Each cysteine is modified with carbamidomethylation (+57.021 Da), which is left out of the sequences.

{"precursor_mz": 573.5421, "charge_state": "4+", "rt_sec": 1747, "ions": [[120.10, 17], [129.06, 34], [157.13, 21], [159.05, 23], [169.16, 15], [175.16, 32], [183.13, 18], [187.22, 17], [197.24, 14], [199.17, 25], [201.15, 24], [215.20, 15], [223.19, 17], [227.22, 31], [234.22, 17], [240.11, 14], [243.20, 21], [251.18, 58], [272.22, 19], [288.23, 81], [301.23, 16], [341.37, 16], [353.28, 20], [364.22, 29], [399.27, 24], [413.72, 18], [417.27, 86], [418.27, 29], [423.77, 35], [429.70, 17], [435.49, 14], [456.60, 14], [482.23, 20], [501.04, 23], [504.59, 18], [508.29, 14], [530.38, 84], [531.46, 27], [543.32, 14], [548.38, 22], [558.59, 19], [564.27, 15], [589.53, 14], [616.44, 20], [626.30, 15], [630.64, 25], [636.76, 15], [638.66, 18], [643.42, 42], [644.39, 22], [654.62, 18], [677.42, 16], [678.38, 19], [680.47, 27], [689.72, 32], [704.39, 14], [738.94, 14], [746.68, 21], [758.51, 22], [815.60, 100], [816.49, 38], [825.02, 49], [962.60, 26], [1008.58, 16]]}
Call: LHIHDEKNECTVGDLIEIR, 0.70 or LHIHDEKNECSIGDLIEIR, 0.30
Measured neutral mass: 2290.139 Da
Fragment matches for the leading candidate:
| m/z | ion |
|---|---|
| 157.13 | y1-H2O |
| 175.16 | y1 |
| 223.19 | a2 |
| 251.18 | b2 |
| 288.23 | y2 |
| 364.22 | b3 |
| 399.27 | y3-H2O |
| 417.27 | y3 |
| 418.27 | y3 isotope |
| 508.29 | y9 2+ |
| 530.38 | y4 |
| 531.46 | y4 isotope |
| 616.44 | b5 |
| 643.42 | y5 |
| 644.39 | y5 isotope |
| 680.47 | b11-H2O 2+ |
| 689.72 | b11 2+ |
| 738.94 | b12 2+ |
| 758.51 | y6 |
| 815.60 | y7 |
| 816.49 | y7 isotope |
| 825.02 | b14 2+ |

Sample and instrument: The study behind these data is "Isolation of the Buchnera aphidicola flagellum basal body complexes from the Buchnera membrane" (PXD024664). The specimen is from Buchnera aphidicola str. APS (Acyrthosiphon pisum). The sample: strain: APS (symbiont of Acyrthosiphon pisum); material: Buchnera cells isolated from pea aphids; host: Acyrthosiphon pisum line LSR1, 4th instar. The sample was digested using trypsin. Measurements were performed with Orbitrap Fusion as the instrument. Expect fragment mass errors of up to 0.5 m/z.